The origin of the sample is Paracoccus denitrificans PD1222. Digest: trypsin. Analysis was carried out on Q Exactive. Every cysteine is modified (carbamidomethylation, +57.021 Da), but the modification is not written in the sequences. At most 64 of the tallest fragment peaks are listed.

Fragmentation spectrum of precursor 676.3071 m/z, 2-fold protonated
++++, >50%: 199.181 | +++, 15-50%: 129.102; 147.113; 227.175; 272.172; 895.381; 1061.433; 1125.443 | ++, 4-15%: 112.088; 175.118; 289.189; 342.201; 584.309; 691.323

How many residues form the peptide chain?
13 residues long.

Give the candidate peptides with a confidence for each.
* ILDDGM[+15.9949]DATDAAK (99%)

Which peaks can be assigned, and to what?
y1-H2O (129.10); y1 (147.11); a2 (199.18); b2 (227.18); y3 (289.19); b3 (342.20); y7 (691.32); y9 (895.38); y11-CH4SO (1061.43); y11 (1125.44)